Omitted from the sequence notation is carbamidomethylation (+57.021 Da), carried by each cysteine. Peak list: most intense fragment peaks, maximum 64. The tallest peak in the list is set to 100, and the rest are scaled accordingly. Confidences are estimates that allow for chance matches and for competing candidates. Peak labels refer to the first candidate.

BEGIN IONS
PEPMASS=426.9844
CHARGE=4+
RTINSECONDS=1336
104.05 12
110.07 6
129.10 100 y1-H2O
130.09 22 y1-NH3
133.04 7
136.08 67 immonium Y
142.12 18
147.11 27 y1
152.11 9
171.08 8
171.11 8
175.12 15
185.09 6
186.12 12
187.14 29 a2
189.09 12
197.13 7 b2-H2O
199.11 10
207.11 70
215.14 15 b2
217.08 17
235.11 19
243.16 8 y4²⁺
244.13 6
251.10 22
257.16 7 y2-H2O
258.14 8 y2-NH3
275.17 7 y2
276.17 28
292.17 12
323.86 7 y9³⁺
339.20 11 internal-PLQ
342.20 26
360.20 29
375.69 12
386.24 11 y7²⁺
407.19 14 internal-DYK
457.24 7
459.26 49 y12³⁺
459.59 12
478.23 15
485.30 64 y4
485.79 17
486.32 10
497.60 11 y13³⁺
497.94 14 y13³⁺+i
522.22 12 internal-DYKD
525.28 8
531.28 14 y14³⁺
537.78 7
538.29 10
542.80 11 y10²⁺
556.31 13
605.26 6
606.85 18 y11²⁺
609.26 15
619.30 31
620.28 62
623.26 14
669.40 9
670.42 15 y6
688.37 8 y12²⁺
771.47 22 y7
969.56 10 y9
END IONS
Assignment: LTDYKDPTTGKPLQK
Reliability: confident, 99%
Competing matches: none in contention
Molecular formula: C76H125N19O25 | Mass error: -0.5 ppm | Matched intensity: 50% | Backbone bonds with an ion: 11 of 14 | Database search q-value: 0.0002 | Measured neutral mass: 1703.908 Da | Order not fixed by the main ion series: P7-T8, G10-K11, P12-L13

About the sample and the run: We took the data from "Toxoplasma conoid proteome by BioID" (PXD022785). The biological source of the sample is Toxoplasma gondii RH. Conditions of this sample: strain: RH Δku80 TATi; material: tachyzoites; treatment: biotin; dose: 150 µM; time: 24 h; medium: ED1 medium in human foreskin fibroblasts; extract: streptavidin pulldown. Proteolysis: trypsin. What were the spectra measured on? Q Exactive.